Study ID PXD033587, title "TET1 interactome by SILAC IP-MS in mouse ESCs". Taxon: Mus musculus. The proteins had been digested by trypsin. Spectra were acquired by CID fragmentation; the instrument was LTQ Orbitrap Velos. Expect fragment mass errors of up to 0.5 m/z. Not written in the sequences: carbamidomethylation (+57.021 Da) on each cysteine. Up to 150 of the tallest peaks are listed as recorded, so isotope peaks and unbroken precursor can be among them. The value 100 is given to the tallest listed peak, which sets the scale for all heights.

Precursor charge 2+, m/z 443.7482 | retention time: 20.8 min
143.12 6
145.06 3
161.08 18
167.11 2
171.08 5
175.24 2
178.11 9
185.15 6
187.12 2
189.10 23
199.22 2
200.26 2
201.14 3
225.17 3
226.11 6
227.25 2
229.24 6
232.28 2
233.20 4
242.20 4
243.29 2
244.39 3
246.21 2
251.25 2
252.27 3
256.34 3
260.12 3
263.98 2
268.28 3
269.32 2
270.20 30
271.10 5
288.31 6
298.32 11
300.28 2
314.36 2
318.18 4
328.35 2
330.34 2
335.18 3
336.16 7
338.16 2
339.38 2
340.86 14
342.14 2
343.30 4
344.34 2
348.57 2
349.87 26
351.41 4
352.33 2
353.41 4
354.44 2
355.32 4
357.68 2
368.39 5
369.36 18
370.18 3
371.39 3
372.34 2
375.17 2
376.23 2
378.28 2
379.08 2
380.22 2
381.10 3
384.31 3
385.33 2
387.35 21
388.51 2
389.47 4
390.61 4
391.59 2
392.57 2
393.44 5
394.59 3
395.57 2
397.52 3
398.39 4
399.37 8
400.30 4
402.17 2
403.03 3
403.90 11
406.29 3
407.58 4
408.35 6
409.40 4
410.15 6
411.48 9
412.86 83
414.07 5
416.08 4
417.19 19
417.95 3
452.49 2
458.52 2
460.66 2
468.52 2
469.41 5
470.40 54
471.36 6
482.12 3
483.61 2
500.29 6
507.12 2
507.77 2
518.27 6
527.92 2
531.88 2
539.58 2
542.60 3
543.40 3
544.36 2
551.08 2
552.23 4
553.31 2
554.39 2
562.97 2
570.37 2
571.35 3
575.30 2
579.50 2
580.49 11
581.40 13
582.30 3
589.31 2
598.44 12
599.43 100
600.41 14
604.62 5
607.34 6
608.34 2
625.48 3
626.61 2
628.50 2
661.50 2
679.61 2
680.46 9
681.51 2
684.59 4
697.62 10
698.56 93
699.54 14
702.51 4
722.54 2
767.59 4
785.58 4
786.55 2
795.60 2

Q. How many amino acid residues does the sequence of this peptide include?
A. Residue count: 8.

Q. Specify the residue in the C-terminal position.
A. Arginine [R].

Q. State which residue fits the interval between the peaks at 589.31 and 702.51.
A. The distance between the peaks is 113.20, which fits the residue mass of leucine or isoleucine (L/I), 113.08.

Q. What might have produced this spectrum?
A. TSVETALR(+10), 0.99

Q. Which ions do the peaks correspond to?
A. 599.43 y(5), 698.56 y(6), 470.40 y(4), 270.20 b(3)-H2O, 349.87 y(6)²⁺, 189.10 b(2), 417.19 b(4), 161.08 a(2), 369.36 y(3), 699.54 y(6) isotope, 340.86 y(6)-H2O²⁺, 600.41 y(5) isotope, 581.40 y(5)-H2O, 298.32 y(2), 680.46 y(6)-H2O, 471.36 y(4) isotope, 518.27 b(5), 500.29 b(5)-H2O, 185.15 y(1), 288.31 b(3), 702.51 b(7), 785.58 y(7), 571.35 b(6)-H2O, 370.18 y(3) isotope, 582.30 y(5)-H2O isotope, 589.31 b(6), 786.55 y(7) isotope

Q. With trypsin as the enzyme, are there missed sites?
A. Zero.

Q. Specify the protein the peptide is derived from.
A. F-actin-capping protein subunit alpha-2 (Capza2, P47754), residues 122 to 129.

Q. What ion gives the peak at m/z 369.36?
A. The ion observed at m/z 369.36 is y(3). It represents the last 3 residues (ALR), charge 1+.

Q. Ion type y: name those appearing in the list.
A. y1, y2, y3, y4, y5, y6 and y7.